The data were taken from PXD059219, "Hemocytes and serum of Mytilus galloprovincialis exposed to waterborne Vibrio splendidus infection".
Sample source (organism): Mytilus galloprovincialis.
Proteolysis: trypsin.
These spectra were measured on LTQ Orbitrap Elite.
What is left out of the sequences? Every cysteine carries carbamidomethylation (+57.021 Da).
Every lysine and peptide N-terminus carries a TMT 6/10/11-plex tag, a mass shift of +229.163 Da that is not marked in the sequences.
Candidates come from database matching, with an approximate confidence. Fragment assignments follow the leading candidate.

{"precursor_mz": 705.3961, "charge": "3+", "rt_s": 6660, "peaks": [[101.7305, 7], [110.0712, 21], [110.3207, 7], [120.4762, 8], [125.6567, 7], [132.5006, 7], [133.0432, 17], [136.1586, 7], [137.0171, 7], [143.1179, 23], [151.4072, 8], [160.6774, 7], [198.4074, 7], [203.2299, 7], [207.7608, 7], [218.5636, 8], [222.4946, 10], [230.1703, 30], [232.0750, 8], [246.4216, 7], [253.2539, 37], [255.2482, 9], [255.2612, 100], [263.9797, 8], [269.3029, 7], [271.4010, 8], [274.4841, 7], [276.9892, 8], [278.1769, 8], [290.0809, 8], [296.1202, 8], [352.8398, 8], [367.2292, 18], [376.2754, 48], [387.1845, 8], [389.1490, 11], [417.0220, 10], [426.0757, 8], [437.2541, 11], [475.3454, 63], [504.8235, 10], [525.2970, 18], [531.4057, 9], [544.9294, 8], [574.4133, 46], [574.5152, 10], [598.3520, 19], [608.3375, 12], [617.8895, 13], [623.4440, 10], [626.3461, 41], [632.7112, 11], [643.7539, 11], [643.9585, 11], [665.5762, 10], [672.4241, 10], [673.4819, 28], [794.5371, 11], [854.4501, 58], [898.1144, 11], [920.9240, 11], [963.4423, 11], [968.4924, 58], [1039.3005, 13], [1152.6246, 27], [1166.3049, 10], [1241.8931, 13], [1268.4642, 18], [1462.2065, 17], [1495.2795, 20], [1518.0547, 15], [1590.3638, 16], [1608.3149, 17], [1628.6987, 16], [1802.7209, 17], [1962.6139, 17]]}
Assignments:
376.2754: y1
475.3454: y2
574.4133: y3
673.4819: y4
367.2292: b1
525.2970: b3
626.3461: b4
854.4501: b6
968.4924: b7
1152.6246: b9
608.3375: b4-H2O
598.3520: a4
387.1845: int(GTID)
389.1490: int(CEV)
110.0712: imm. H
133.0432: imm. C(cam)
230.1703: cleaved tag
Likeliest peptide: HTGTIDNLACEVVVK
Posterior probability: 99%
Molecular formula: C86[13C]8H158N22[15N]2O28S
Theoretical neutral mass: 2113.1607 Da
Precursor mass error: +2.7 ppm
Matched intensity: 42%
Backbone bonds with an ion: 10 of 14
Source protein: Uncharacterized protein (MGAL_10B007857, A0A8B6DKJ4)
Protein positions: 461-475
Taxon: Mytilus galloprovincialis
Order not shown by the fragments: T2-G3, I5-D6, L8-A9, C10-E11